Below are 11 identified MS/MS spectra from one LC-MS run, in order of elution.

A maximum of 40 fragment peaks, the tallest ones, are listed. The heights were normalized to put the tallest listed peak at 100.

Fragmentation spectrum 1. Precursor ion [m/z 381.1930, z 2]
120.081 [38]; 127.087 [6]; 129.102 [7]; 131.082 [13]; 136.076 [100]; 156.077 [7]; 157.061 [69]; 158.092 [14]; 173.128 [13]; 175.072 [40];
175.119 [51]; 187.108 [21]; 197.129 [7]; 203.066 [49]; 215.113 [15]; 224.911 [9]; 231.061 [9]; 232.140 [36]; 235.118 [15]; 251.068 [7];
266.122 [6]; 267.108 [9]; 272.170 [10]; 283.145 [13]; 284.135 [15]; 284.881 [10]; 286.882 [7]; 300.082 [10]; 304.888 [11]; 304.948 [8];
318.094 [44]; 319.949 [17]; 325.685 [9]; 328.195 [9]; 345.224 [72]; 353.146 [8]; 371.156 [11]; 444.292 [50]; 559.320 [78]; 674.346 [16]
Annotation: 175.119 is y1 | 232.140 is y2 | 345.224 is y3 | 444.292 is y4 | 559.320 is y5 | 674.346 is y6 | 203.066 is b2 | 318.094 is b3 | 158.092 is y1-17 | 215.113 is y2-17 | 328.195 is y3-17 | 300.082 is b3-18 | 175.072 is a2 | 231.061 is int(DD)
Best match: SDDVIGR
P(correct): 0.99
Alternative assignments: none found
Modified residues: none; Precursor error: -0.1 ppm; Intensity explained: 53%; Measured neutral mass: 760.371 Da

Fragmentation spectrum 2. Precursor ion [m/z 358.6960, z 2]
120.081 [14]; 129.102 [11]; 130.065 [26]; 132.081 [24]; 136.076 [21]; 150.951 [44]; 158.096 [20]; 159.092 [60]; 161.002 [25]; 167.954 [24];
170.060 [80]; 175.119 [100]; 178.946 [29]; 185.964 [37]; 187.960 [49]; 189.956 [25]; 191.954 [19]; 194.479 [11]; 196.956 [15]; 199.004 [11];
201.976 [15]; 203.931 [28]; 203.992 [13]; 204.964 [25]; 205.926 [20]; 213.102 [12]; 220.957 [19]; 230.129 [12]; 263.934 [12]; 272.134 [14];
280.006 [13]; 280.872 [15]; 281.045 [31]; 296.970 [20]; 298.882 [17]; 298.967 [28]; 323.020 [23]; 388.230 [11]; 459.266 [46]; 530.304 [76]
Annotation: 175.119 is y1 | 388.230 is y4 | 459.266 is y5 | 530.304 is y6 | 158.096 is y1-17 | 230.129 is a2 | 159.092 is immonium W
Best match: WAAAAAR
P(correct): 0.95
Alternative assignments: none found
Modified residues: none; Precursor error: +1.2 ppm; Intensity explained: 30%; Measured neutral mass: 715.377 Da

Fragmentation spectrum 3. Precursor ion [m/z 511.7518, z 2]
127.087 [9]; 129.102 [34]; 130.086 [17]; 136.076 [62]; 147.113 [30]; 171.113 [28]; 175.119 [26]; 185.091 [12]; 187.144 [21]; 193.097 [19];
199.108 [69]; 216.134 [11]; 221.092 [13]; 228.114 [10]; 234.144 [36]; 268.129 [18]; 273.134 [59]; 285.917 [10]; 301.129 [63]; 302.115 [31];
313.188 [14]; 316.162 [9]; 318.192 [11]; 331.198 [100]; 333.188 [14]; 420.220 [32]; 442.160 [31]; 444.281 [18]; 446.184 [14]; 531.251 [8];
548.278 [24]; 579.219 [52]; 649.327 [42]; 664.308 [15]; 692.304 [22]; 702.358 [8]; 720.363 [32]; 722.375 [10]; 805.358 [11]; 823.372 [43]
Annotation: 147.113 is y1 | 234.144 is y2 | 331.198 is y3 | 444.281 is y4 | 722.375 is y6 | 301.129 is b2 | 579.219 is b4 | 692.304 is b5 | 129.102 is y1-18 | 130.086 is y1-17 | 216.134 is y2-18 | 313.188 is y3-18 | 446.184 is b3-18 | 273.134 is a2 | 664.308 is a5 | 185.091 is int(PS) | 442.160 is int(YYD) | 136.076 is immonium Y
Best match: HYYDIPSK
P(correct): 0.99
Alternative assignments: none found
Modified residues: none; Precursor error: +2.1 ppm; Intensity explained: 55%; Measured neutral mass: 1021.489 Da

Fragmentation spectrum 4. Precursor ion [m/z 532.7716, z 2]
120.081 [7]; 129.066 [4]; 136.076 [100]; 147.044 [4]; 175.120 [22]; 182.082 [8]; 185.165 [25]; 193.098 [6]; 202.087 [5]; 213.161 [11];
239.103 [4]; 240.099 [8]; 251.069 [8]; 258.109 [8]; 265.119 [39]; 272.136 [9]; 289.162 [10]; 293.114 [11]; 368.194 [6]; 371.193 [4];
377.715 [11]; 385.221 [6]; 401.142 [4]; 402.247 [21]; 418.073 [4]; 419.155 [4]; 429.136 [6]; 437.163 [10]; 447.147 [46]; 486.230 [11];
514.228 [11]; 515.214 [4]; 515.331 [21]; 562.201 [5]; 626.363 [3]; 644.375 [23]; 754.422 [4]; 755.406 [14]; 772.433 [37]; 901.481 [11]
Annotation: 175.120 is y1 | 289.162 is y2 | 402.247 is y3 | 515.331 is y4 | 644.375 is y5 | 772.433 is y6 | 901.481 is y7 | 293.114 is b2 | 272.136 is y2-17 | 385.221 is y3-17 | 626.363 is y5-18 | 754.422 is y6-18 | 755.406 is y6-17 | 377.715 is y6-18^2 | 265.119 is a2 | 240.099 is int(EQ-18) | 258.109 is int(EQ) | 371.193 is int(QEI) | 136.076 is immonium Y
Best match: YEQEILNR
P(correct): 0.99
Alternative assignments: none found
Modified residues: none; Precursor error: -1.1 ppm; Intensity explained: 65%; Measured neutral mass: 1063.529 Da

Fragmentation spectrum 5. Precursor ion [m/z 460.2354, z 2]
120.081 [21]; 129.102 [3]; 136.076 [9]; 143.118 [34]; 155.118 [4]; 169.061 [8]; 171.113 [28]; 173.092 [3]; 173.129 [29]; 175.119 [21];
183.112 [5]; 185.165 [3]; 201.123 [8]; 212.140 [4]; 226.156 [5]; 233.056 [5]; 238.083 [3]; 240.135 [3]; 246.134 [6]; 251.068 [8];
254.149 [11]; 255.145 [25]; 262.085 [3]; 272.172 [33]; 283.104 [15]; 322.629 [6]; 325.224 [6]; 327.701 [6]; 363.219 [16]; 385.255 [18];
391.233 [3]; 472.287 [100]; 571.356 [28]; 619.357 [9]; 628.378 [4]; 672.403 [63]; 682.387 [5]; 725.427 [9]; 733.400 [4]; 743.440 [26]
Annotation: 175.119 is y1 | 272.172 is y2 | 385.255 is y3 | 472.287 is y4 | 619.357 is y5 | 733.400 is y6 | 255.145 is y2-17 | 169.061 is b2-18 | 283.104 is b3-18 | 173.129 is int(SL-28) | 183.112 is int(SL-18) | 201.123 is int(SL) | 120.081 is immonium F
Best match: EGNFSLPR
P(correct): 0.99
Alternative assignments: none found
Modified residues: none; Precursor error: +0.3 ppm; Intensity explained: 49%; Measured neutral mass: 918.456 Da

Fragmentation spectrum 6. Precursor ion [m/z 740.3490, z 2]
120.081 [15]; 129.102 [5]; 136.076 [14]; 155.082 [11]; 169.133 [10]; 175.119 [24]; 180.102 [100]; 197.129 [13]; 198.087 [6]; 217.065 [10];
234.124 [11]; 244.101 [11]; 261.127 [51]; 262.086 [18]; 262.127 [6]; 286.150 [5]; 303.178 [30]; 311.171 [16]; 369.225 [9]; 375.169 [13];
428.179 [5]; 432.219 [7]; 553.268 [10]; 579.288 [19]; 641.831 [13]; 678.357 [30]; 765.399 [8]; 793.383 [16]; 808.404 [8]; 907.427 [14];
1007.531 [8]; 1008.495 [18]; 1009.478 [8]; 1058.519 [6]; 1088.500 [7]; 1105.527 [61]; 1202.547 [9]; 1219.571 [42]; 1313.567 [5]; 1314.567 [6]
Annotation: 175.119 is y1 | 303.178 is y2 | 432.219 is y3 | 579.288 is y4 | 678.357 is y5 | 793.383 is y6 | 907.427 is y7 | 1105.527 is y9 | 553.268 is y9^2 | 1219.571 is y10 | 261.127 is b2 | 375.169 is b3 | 286.150 is y2-17 | 1088.500 is y9-17 | 1202.547 is y10-17 | 197.129 is b2-64 | 311.171 is b3-64 | 262.086 is int(M[Oxidation]N) | 428.179 is int(PTND) | 120.081 is immonium F
Best match: IM[Oxidation]NPTNDVFEQR
P(correct): 0.99
Alternative assignments: none found
Modified residues: oxidation on M2; Precursor error: +0.7 ppm; Intensity explained: 60%; Measured neutral mass: 1478.683 Da

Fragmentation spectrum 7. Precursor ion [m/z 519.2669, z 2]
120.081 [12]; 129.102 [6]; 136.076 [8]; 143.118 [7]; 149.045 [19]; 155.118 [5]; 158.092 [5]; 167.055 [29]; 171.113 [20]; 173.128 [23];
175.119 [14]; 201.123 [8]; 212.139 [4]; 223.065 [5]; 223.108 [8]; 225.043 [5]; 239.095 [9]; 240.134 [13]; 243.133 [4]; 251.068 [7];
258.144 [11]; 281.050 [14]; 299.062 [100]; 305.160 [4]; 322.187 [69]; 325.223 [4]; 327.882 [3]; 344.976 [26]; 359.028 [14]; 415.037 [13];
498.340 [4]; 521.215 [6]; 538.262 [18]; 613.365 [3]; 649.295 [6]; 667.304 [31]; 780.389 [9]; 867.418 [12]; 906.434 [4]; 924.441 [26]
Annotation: 175.119 is y1 | 322.187 is y2 | 538.262 is y4 | 667.304 is y5 | 780.389 is y6 | 867.418 is y7 | 924.441 is y8 | 171.113 is b2 | 258.144 is b3 | 158.092 is y1-17 | 305.160 is y2-17 | 649.295 is y5-18 | 906.434 is y8-18 | 240.134 is b3-18 | 143.118 is a2 | 173.128 is int(SL-28) | 201.123 is int(SL) | 243.133 is int(LE) | 120.081 is immonium F
Best match: LGSLETDFR
P(correct): 0.99
Alternative assignments: none found
Modified residues: none; Precursor error: +0.3 ppm; Intensity explained: 50%; Measured neutral mass: 1036.519 Da

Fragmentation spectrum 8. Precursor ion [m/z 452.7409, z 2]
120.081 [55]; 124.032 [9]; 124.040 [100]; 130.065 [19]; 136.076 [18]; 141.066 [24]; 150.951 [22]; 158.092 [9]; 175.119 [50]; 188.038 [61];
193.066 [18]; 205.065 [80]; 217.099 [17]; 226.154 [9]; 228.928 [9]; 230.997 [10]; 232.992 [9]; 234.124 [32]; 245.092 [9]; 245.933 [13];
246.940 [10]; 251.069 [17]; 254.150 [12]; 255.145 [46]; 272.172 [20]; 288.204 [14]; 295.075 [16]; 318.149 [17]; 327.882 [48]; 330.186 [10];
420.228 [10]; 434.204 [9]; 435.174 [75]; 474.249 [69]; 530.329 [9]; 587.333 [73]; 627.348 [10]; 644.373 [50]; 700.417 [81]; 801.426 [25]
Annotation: 175.119 is y1 | 272.172 is y2 | 474.249 is y4 | 587.333 is y5 | 700.417 is y6 | 205.065 is b2 | 318.149 is b3 | 158.092 is y1-17 | 255.145 is y2-17 | 141.066 is b2-64 | 254.150 is b3-64 | 330.186 is int(LLC)
Best match: GM[+15.9949]LLCVPR
P(correct): 0.90
Alternative assignments: none found
Measured neutral mass: 903.467 Da

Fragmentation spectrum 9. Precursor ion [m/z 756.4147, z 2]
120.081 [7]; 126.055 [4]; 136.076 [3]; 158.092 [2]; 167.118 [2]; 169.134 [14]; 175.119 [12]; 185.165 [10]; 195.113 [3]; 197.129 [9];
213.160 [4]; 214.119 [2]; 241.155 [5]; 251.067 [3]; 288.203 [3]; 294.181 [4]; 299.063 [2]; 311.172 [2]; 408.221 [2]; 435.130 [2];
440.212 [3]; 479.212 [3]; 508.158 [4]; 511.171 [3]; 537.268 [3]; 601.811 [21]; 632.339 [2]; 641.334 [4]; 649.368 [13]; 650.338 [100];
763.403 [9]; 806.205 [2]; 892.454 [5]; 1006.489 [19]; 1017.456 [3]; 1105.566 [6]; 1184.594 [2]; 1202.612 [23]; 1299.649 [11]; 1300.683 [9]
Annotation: 175.119 is y1 | 288.203 is y2 | 649.368 is y5 | 763.403 is y6 | 892.454 is y7 | 1006.489 is y8 | 1105.566 is y9 | 1202.612 is y10 | 601.811 is y10^2 | 650.338 is y11^2 | 213.160 is b2 | 158.092 is y1-17 | 632.339 is y5-17 | 1184.594 is y10-18 | 641.334 is y11-18^2 | 185.165 is a2 | 167.118 is int(PP-28) | 169.134 is int(PV-28) | 195.113 is int(PP) | 197.129 is int(PV) | 214.119 is int(VN) | 294.181 is int(PPV) | 311.172 is int(PVN) | 408.221 is int(PPVN) | 440.212 is int(PVNE) | 537.268 is int(PPVNE) | 136.076 is immonium Y
Best match: VLPPVNENPYTIR
P(correct): 0.99
Alternative assignments: none found
Modified residues: none; Precursor error: +0.3 ppm; Intensity explained: 83%; Measured neutral mass: 1510.815 Da

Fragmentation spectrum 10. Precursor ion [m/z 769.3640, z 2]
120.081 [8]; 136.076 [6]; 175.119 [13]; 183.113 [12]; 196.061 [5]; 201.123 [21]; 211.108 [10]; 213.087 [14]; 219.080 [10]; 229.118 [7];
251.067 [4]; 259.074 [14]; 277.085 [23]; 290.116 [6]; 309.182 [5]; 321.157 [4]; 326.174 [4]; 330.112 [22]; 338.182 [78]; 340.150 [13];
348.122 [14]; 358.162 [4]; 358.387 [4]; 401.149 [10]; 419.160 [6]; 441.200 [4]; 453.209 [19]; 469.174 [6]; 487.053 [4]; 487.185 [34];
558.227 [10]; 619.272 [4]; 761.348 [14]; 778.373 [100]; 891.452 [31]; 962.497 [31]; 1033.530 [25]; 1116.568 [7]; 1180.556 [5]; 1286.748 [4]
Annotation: 175.119 is y1 | 338.182 is y2 | 453.209 is y3 | 778.373 is y6 | 891.452 is y7 | 962.497 is y8 | 1033.530 is y9 | 1180.556 is y10 | 229.118 is b2 | 358.162 is b3 | 321.157 is y2-17 | 761.348 is y6-17 | 1116.568 is y10-64 | 211.108 is b2-18 | 340.150 is b3-18 | 441.200 is b4-64 | 487.185 is b4-18 | 558.227 is b5-18 | 201.123 is a2 | 219.080 is int(M[Oxidation]A) | 259.074 is int(EM[Oxidation]-18) | 277.085 is int(EM[Oxidation]) | 290.116 is int(M[Oxidation]AA) | 330.112 is int(EM[Oxidation]A-18) | 348.122 is int(EM[Oxidation]A) | 419.160 is int(EM[Oxidation]AA) | 136.076 is immonium Y
Best match: EVEM[Oxidation]AALPLDDYR
P(correct): 0.99
Alternative assignments: none found
Modified residues: oxidation on M4; Precursor error: +0.3 ppm; Intensity explained: 87%; Measured neutral mass: 1536.713 Da

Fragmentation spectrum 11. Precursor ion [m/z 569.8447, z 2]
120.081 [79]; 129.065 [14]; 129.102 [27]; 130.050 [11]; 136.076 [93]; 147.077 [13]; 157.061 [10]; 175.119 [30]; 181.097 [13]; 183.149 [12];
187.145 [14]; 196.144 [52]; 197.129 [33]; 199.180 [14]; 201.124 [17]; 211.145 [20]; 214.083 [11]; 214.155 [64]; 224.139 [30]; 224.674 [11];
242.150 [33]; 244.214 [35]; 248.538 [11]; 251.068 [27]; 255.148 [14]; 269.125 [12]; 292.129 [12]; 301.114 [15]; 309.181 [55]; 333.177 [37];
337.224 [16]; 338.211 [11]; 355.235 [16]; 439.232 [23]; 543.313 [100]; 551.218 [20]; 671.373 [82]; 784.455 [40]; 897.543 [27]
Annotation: 333.177 is y3 | 543.313 is y5 | 671.373 is y7 | 784.455 is y8 | 897.543 is y9 | 242.150 is b2 | 355.235 is b3 | 129.102 is y1-18 | 224.139 is b2-18 | 337.224 is b3-18 | 338.211 is b3-17 | 214.155 is a2
Best match: QLLLGAPLGEK
P(correct): 0.99
Alternative assignments: none found
Modified residues: none; Precursor error: -0.8 ppm; Intensity explained: 42%; Measured neutral mass: 1137.675 Da

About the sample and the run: The study examines the function and protein binding partners of the bacterial sulfonolipid IOR-1A, an inhibitor of rosette formation in the choanoflagellate Salpingoeca rosetta. Synthetic photoaffinity IOR probes were applied to live cells or lysates of S. rosetta and of the bacteria Algoriphagus machipongonensis and Echinicola pacifica. After UV crosslinking, probe-bound proteins were enriched and identified by chemical proteomics. Proteolysis was carried out with trypsin.